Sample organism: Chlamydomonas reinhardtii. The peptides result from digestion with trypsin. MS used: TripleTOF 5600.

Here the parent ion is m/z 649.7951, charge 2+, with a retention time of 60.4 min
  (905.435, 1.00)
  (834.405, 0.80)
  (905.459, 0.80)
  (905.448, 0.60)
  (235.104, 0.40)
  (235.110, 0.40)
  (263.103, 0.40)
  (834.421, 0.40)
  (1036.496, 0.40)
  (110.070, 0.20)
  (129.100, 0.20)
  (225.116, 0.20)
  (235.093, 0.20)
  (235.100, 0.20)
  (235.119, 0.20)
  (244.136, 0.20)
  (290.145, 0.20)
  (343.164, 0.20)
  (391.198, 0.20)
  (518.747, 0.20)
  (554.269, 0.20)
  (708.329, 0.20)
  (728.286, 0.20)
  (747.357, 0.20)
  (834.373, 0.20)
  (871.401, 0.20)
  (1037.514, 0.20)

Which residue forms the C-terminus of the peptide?
Arginine (R)

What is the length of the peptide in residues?
11 amino acid residues.

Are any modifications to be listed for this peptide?
No.

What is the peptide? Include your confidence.
DFMASENLTDR
Confidence: 0.99

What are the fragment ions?
290.145 [y2+]; 391.198 [y3+]; 747.357 [y6+]; 834.405 [y7+]; 905.435 [y8+]; 518.747 [y9++]; 263.103 [b2+]; 235.110 [a2+]